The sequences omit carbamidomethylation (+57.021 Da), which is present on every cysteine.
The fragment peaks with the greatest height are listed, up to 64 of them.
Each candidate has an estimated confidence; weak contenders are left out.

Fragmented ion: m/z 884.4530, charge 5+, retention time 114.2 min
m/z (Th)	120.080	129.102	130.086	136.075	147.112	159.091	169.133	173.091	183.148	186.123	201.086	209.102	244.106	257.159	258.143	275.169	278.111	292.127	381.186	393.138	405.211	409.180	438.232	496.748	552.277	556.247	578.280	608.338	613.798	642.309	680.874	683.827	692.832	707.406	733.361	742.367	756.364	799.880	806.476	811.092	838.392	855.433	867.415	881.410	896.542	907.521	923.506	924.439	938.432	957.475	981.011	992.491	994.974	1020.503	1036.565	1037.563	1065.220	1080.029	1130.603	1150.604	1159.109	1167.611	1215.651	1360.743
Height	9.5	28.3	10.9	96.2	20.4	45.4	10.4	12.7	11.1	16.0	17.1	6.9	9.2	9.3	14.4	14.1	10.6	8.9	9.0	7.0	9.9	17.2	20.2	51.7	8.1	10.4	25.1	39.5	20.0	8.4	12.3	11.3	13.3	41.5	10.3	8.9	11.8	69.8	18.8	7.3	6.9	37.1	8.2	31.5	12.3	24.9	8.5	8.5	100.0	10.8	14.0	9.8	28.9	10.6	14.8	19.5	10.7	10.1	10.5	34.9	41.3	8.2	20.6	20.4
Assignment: AEAHFSLVHYAGTVDYNIIGWLDKNKDPLNETVVGLYQK
Posterior probability: 99%
Other contenders: -
Mods: none | Cleavages seen: 30 of 38 | Precursor neutral mass: 4417.229 Da | Order taken from the database: A1-E2, A3-H4, S6-L7, K24-D27, P28-L29, G35-L36
Annotation: 120.080 immonium F | 129.102 y1-H2O | 130.086 y1-NH3 | 136.075 immonium Y | 147.112 y1 | 159.091 immonium W | 173.091 a2 | 201.086 b2 | 209.102 internal-AH | 244.106 internal-GW | 257.159 y2-H2O | 258.143 y2-NH3 | 275.169 y2 | 278.111 internal-YN | 292.127 internal-YQ | 381.186 a4 | 393.138 internal-DYN | 405.211 internal-LYQ | 409.180 b4 | 438.232 y3 | 496.748 b9++ | 556.247 b5 | 578.280 b10++ | 608.338 y5 | 613.798 b11++ | 642.309 b12++ | 680.874 y12++ | 683.827 b13-H2O++ | 692.832 b13++ | 707.406 y6 | 733.361 b14-H2O++ | 742.367 b14++ | 756.364 b7 | 799.880 b15++ | 806.476 y7 | 855.433 b8 | 881.410 b16++ | 907.521 y8 | 923.506 y16++ | 938.432 b17++ | 981.011 y17++ | 992.491 b9 | 994.974 b18++ | 1036.565 y9 | 1037.563 y18++ | 1080.029 b20++ | 1130.603 y19++ | 1150.604 y10 | 1159.109 y20++ | 1215.651 y21++ | 1360.743 y12

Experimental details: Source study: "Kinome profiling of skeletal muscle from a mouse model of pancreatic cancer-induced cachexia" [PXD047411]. The sample under study is from Mus musculus. The study examines how pancreatic cancer-induced cachexia changes the active kinome of skeletal muscle. Mice received orthotopic pancreatic cancer cells or a sham surgery. Quadriceps muscle was collected when tumour-bearing mice showed cachexia and was profiled by kinase inhibitor bead enrichment and LC-MS/MS. The sample: strain: C57BL/6J; material: quadriceps muscle; extract: multiplexed kinase inhibitor bead enrichment. For digestion, trypsin was used. Fragmentation: HCD; instrument: Q Exactive HF.